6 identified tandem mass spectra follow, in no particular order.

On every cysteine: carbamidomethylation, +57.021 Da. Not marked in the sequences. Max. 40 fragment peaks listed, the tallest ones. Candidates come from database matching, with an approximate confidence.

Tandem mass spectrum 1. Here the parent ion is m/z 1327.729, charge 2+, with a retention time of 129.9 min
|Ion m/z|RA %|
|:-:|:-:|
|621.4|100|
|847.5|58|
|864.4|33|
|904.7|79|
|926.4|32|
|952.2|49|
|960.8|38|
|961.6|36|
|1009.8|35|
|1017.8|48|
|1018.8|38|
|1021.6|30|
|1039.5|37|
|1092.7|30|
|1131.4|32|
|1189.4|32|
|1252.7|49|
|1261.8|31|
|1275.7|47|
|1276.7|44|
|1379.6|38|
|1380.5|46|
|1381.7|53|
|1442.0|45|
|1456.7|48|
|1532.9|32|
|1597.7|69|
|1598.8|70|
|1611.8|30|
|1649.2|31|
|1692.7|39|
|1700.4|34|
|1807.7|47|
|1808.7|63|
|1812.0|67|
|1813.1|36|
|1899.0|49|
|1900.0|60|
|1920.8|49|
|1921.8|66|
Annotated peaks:
mz,ion
621.4,y5
847.5,y7 +IL
1275.7,y11
1597.7,y14 +GHQ
1812.0,y16 +TI
1899.0,y17 +S
1379.6,b12
1692.7,b15 +ALE
1807.7,b16 +D
1920.8,b17 +I
1252.7,b22++
926.4,b8-H2O
1039.5,b9-H2O
1276.7,y11 13C
1598.8,y14 13C
1808.7,b16 13C
1813.1,y16 13C
1900.0,y17 13C
1921.8,b17 13C
Assignment: TFEQLHSTIGHQALEDILPFLLK[Label:2H(4)]
Match confidence: probable
Explained intensity: 55%
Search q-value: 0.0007
Taxon: Homo sapiens
Stretches of unproven order: T1-H6, T8-I9, G10-Q12, A13-E15, P19-L22

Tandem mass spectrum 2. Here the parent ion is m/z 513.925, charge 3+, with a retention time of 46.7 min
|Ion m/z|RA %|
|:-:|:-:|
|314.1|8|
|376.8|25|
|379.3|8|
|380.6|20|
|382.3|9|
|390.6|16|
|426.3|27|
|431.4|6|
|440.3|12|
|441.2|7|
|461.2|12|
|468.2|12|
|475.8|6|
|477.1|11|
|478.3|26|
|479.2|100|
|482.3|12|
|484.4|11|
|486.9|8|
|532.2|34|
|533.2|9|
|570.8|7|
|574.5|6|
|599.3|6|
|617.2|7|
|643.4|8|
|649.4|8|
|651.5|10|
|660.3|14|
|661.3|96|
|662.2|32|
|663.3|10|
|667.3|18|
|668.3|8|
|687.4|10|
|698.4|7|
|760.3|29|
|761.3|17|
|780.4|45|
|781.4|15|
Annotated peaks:
mz,ion
314.1,y2 +ER[Label:13C(6)15N(4)]
461.2,y3 +M[Oxidation]
532.2,y4 +A
661.3,y5 +E
760.3,y6 +V
380.6,y6++
667.3,b6
780.4,b7 +I
390.6,b7++
440.3,b8++ +V
649.4,b6-H2O
533.2,y4 13C
662.2,y5 13C
668.3,b6 13C
761.3,y6 13C
781.4,b7 13C
Assignment: VK[Label:13C(6)15N(2)]EGMNIVEAM[Oxidation]ER[Label:13C(6)15N(4)]
Match confidence: secure
Explained intensity: 52%
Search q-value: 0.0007
Taxon: Homo sapiens
Stretches of unproven order: V1-N6, E12-R13

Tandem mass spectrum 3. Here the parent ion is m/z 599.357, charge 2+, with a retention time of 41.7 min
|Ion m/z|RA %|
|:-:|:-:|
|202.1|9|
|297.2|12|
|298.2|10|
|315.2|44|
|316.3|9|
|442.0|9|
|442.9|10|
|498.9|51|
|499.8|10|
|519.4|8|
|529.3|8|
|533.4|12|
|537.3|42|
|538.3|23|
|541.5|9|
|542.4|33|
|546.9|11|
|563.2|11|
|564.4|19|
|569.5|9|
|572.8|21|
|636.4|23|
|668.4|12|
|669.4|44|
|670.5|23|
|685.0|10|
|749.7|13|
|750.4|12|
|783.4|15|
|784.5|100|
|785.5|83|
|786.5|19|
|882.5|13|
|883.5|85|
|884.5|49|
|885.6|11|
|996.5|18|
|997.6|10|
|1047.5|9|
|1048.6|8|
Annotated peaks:
mz,ion
537.3,y5
669.4,y6 +K[Label:2H(4)]
784.5,y7 +D
883.5,y8 +V
996.5,y9 +L
498.9,y9++
542.4,y10++ +S
202.1,b2 +NS
315.2,b3 +L
529.3,b5 +VD
1047.5,b10
519.4,y5-H2O
297.2,b3-H2O
670.5,y6 13C
884.5,y8 13C
997.6,y9 13C
1048.6,b10 13C
Assignment: NSLVDK[Label:2H(4)]PFAAK[Label:2H(4)]
Match confidence: secure
Explained intensity: 60%
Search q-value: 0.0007
Taxon: Homo sapiens
Stretches of unproven order: P7-A10

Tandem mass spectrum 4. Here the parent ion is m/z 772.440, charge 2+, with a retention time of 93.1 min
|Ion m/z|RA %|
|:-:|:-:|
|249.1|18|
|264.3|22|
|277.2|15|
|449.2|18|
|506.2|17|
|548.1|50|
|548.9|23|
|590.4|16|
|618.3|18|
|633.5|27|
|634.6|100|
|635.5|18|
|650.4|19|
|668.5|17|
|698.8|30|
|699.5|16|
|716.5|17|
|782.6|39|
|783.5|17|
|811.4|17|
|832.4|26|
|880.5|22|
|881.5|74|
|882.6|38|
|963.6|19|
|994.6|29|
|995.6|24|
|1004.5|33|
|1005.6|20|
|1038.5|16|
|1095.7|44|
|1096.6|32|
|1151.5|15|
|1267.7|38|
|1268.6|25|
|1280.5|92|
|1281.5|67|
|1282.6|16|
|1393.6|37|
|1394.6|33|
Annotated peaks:
mz,ion
264.3,y2 +LK[Label:2H(4)]
506.2,y4 +IE
668.5,y5 +R[Label:13C(6)]
782.6,y6 +N
881.5,y7 +V
994.6,y8 +L
1095.7,y9 +T
548.1,y9++
1267.7,y11 +GD
634.6,y11++
698.8,y12++ +E
277.2,b2 +FE
449.2,b4 +GD
1038.5,b9
1151.5,b10 +I
1280.5,b11 +E
1393.6,b12 +L
650.4,y5-H2O
249.1,a2
783.5,y6 13C
882.6,y7 13C
1096.6,y9 13C
1268.6,y11 13C
1281.5,b11 13C
1394.6,b12 13C
Assignment: FEGDTLVNR[Label:13C(6)]IELK[Label:2H(4)]
Match confidence: secure
Explained intensity: 74%
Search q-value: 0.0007
Taxon: Aequorea victoria
Stretches of unproven order: G3-D4

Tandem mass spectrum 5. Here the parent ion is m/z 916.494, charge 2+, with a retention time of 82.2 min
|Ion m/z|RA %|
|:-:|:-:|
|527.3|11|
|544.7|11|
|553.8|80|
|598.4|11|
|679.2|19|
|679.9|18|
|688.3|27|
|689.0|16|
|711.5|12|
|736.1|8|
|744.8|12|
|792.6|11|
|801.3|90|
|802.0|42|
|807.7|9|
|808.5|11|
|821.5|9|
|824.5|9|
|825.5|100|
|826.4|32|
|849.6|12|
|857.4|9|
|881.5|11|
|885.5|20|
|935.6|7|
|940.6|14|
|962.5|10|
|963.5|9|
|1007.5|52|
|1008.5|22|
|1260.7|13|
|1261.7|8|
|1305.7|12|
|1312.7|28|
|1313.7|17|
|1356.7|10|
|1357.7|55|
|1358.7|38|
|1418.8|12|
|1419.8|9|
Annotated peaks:
mz,ion
527.3,y4
598.4,y5 +A
711.5,y6 +L
825.5,y7 +N
940.6,y8 +D
553.8,y9++ +R[Label:13C(6)15N(4)]
801.3,y14++
1007.5,b9
1305.7,b12 +NLA
1418.8,b13 +I
824.5,b15++ +QT
808.5,y7-NH3
1260.7,y11-H2O
736.1,y13-H2O++
792.6,y14-H2O++
826.4,y7 13C
1008.5,b9 13C
1419.8,b13 13C
Assignment: TELLPGDR[Label:13C(6)15N(4)]DNLAIQTR[Label:13C(6)15N(4)]
Match confidence: secure
Explained intensity: 56%
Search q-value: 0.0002
Taxon: Homo sapiens
Stretches of unproven order: T1-E2, L3-D7, Q14-T15

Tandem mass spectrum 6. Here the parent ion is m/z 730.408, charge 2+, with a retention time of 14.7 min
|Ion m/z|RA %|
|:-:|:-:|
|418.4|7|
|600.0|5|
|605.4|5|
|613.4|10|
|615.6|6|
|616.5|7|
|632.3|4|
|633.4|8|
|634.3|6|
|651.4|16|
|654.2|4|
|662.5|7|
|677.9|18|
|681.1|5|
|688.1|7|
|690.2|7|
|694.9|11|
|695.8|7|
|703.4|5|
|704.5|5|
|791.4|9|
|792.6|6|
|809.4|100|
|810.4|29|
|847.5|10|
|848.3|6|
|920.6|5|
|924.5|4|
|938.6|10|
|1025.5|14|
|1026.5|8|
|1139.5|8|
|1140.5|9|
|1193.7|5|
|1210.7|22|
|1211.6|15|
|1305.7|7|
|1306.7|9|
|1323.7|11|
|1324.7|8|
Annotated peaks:
mz,ion
613.4,y6
809.4,y8 +PV
938.6,y9 +E
1025.5,y10 +S
1139.5,y11 +N
1210.7,y12 +A
1323.7,y13 +L
662.5,y13++
651.4,b6
847.5,b8 +PV
791.4,y8-H2O
920.6,y9-H2O
1193.7,y12-NH3
1306.7,y13-NH3
418.4,b4-NH3
633.4,b6-H2O
810.4,y8 13C
848.3,b8 13C
1026.5,y10 13C
1211.6,y12 13C
1324.7,y13 13C
Assignment: K[Label:13C(6)15N(2)]LANSEPVGTQTAK[Label:13C(6)15N(2)]
Match confidence: secure
Explained intensity: 71%
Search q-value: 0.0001
Taxon: Homo sapiens
Stretches of unproven order: P7-V8, G9-K14

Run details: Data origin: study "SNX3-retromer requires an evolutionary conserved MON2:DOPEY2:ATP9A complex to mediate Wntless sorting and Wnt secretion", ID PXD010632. The sample comes from Homo sapiens. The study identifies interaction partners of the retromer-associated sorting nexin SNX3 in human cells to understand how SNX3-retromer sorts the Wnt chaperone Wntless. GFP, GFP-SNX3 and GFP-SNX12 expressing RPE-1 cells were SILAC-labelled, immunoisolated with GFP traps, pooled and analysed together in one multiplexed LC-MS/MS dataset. The sample: strain: RPE-1; material: cell lysate; extract: GFP nanotrap immunoprecipitation; silac channels: GFP (light), GFP-SNX3 (medium), GFP-SNX12 (heavy). The digesting enzyme was trypsin. How were the spectra acquired? On LTQ Orbitrap Velos, using CID. MS2 resolution: low (0.5 m/z tolerance).